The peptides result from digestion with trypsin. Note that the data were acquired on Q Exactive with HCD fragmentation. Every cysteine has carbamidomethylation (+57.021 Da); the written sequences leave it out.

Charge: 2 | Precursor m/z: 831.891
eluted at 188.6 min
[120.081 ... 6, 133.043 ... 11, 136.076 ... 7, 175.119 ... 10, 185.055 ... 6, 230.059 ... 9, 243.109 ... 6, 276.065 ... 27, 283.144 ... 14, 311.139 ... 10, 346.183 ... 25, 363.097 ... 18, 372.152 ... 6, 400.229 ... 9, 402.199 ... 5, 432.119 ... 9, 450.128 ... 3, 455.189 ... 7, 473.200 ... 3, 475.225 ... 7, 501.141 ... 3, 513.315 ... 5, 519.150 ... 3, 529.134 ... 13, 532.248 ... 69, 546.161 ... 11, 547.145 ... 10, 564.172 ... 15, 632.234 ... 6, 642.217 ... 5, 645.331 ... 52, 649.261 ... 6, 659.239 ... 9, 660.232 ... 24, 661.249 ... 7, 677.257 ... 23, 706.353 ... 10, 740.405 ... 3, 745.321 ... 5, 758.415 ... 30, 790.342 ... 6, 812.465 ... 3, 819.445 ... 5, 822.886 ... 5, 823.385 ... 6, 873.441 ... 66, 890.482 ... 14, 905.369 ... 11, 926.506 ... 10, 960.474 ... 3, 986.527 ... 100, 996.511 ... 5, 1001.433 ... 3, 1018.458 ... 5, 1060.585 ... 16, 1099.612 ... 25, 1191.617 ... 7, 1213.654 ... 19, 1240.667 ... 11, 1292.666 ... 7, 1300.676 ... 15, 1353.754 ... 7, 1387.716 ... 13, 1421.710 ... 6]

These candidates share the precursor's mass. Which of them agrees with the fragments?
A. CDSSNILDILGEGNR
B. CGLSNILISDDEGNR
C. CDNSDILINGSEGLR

Choose A, CDSSNILDILGEGNR. Compare the matched b and y ions: 20 for A, 3 for B and 3 for C.

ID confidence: confident, 99%
Annotated peaks: {"y1+ +R": 175.119, "y3+ +GN": 346.183, "y4+ +E": 475.225, "y5+ +G": 532.248, "y6+ +L": 645.331, "y7+ +I": 758.415, "y8+ +D": 873.441, "y9+ +L": 986.527, "y10+ +I": 1099.612, "y11+ +N": 1213.654, "y12+ +S": 1300.676, "y13+ +S": 1387.716, "b2+ +CD": 276.065, "b3+ +S": 363.097, "b4+ +S": 450.128, "b5+ +N": 564.172, "b6+ +I": 677.257, "b7+ +L": 790.342, "b8+ +D": 905.369, "b9+ +I": 1018.458, "y7-H2O+": 740.405, "b4-H2O+": 432.119, "b5-H2O+": 546.161, "b5-NH3+": 547.145, "b6-H2O+": 659.239, "b6-NH3+": 660.232, "b9-NH3+": 1001.433, "a1+": 133.043, "a6+": 649.261, "p-H2O++": 822.886, "p-NH3++": 823.385, "int. SSNI": 402.199}
Likely co-fragmented peptide: FYLGGSLNGLELPQR/2 at m/z 832.45, with b2+ 311.139, y3+ 400.229, y4+ 513.315, y7+ 812.465, y8+ 926.506, y12+ 1240.667, y13+ 1353.754